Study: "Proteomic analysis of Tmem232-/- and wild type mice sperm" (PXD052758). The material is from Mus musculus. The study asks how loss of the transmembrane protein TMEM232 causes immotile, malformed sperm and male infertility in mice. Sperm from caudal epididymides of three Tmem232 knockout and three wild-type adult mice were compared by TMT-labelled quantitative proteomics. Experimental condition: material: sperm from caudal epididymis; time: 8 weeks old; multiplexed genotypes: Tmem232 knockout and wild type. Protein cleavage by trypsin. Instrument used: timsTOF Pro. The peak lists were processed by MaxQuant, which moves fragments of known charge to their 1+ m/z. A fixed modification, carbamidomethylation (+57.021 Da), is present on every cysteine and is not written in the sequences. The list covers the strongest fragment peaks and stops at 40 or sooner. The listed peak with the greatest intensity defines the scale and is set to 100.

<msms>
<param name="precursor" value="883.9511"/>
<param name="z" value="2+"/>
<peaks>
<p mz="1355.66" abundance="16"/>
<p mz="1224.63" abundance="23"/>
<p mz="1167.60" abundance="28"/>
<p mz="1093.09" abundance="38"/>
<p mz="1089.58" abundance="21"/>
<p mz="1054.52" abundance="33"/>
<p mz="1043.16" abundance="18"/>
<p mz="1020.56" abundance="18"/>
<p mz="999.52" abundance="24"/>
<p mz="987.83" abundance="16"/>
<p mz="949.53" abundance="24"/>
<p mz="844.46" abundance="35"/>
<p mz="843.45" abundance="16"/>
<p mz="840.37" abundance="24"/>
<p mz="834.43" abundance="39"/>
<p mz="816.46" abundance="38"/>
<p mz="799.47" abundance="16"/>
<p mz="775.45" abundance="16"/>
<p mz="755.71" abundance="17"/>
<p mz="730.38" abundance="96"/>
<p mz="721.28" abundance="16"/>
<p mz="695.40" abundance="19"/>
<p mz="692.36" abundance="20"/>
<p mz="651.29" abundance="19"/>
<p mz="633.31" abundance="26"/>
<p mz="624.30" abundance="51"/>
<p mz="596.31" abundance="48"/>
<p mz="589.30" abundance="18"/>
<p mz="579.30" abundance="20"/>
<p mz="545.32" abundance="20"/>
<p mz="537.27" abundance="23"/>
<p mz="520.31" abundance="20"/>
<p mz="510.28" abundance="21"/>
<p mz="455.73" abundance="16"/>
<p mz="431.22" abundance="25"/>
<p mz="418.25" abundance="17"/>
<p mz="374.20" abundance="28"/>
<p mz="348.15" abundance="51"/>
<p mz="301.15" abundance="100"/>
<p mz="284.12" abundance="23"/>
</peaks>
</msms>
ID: SPYLYPLYGLGELPQG (confidence 85%)
Modifications: none | Calculated mass: 1765.8927 Da | Intensity explained: 33% | Bond coverage: 7 of 15 | Measured neutral mass: 1765.888 Da | Order not fixed by the main ion series: S1-Y3, L4-Y5, P6-L7, Y8-G9, E12-L13, P14-G16
Fragment ions: 284.12 (y3-NH3); 301.15 (y3); 348.15 (b3); 537.27 (internal PYLY); 624.30 (b5); 834.43 (b7); 1054.52 (b9); 1167.60 (b10); 1224.63 (b11)